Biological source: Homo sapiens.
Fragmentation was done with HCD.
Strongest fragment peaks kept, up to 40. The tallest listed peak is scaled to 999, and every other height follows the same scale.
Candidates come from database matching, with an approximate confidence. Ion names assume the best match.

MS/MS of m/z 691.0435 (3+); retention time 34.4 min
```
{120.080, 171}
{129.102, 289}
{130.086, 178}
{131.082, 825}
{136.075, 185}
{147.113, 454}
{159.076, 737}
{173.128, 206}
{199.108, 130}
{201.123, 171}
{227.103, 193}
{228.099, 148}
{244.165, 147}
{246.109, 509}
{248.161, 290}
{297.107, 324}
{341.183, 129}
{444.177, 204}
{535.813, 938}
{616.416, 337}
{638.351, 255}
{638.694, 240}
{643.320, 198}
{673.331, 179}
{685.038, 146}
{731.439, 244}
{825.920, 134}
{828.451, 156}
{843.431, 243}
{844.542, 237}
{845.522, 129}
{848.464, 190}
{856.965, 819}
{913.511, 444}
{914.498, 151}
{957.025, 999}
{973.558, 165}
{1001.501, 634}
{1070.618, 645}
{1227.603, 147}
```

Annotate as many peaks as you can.
y1-H2O+	129.102
y1-NH3+	130.086
a2+	131.082
y1+	147.113
b2+	159.076
internal SL-CO	173.128
internal EP-CO	199.108
internal SL	201.123
internal EP	227.103
b3-H2O+	228.099
b3+	246.109
b4-H2O+	341.183
y9++	535.813
y5+	616.416
y17+++	638.351
parent-H2O+++	685.038
y6+	731.439
y14++	828.451
y15-NH3++	848.464
y15++	856.965
y16++	913.511
y17++	957.025
y8+	973.558
b10+	1001.501
y9+	1070.618
b12+	1227.603

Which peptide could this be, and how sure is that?
1) SASLGTRQAEPELDLRSIK - very high